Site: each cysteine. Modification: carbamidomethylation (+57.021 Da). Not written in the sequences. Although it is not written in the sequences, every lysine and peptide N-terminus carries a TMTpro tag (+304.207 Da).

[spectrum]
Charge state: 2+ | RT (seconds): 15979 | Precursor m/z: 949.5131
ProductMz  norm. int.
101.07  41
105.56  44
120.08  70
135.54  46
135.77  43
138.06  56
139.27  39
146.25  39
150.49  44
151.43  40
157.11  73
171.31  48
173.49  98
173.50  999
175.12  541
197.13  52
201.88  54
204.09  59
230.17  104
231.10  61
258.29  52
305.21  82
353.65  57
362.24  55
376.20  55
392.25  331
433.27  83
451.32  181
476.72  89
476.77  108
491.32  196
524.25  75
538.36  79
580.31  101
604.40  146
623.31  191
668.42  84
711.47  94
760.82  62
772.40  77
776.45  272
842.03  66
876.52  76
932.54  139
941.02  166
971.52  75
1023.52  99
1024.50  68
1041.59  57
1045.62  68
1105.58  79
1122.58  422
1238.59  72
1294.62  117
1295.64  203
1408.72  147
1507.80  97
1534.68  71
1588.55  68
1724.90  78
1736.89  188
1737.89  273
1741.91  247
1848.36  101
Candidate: SVLGDVGITEVFSDR (confidence 99%)
Precursor error: -0.1 ppm
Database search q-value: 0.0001
Protein: Alpha-1-antiproteinase (SERPINA1, P34955)
Observed mass: 1897.012 Da
Order not fixed by the main ion series: G4-D5, T9-E10, F12-D14
Matched peaks: 175.12 y1 | 1122.58 y10 | 392.25 b1 | 776.45 b5 | 491.32 b2 | 623.31 y5 | 941.02 p-NH3²⁺ | 604.40 b3 | 932.54 b7 | 1294.62 y12 | 1023.52 y9 | 305.21 intact tag | 524.25 y4 | 157.11 y1-H2O | 120.08 immonium F | 1045.62 b8

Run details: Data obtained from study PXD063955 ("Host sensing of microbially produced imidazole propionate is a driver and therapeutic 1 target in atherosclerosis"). Sample species: Mus musculus. Digestion protease: trypsin. These are HCD spectra acquired on Orbitrap Fusion.